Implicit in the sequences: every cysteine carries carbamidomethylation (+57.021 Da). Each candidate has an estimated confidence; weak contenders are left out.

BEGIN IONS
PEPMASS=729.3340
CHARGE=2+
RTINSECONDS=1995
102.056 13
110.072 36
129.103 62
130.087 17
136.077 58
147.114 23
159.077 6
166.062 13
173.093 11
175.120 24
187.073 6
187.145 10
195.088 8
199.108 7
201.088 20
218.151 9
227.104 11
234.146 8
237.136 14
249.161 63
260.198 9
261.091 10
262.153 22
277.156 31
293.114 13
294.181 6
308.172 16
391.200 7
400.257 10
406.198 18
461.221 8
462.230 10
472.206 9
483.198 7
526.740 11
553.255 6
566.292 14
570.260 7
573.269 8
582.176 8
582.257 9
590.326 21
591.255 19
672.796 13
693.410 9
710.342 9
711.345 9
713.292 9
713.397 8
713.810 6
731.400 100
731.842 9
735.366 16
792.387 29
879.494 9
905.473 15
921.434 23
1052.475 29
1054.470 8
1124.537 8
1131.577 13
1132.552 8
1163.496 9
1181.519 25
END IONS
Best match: LYEMESDKAESR [very strong]
Modifications: none
Matched intensity: 45%
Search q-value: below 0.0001
Measured neutral mass: 1456.653 Da
Order not shown by the fragments: S6-D7
Peak labels: a2 at 249.161 | Imm-Y at 136.077 | b2 at 277.156 | y9 at 1052.475 | y7 at 792.387 | y10 at 1181.519 | y1 at 175.120 | y8 at 921.434 | y2 at 262.153 | y5 at 590.326 | AE internal at 201.088 | b3 at 406.198 | y11^2+ at 672.796 | Imm-E at 102.056 | YE internal at 293.114 | AE-CO internal at 173.093 | y9^2+ at 526.740 | EM internal at 261.091 | y4 at 462.230 | y10-H2O^2+ at 582.257 | y10-H2O at 1163.496 | y8^2+ at 461.221 | y3 at 391.200

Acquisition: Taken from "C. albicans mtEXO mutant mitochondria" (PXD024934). Sample: Candida albicans. Conditions of this sample: material: isolated mitochondria; extract: FASP trypsin digest. Proteins were cut into peptides with trypsin. Mass spectrometer LTQ Orbitrap Elite, fragmentation HCD.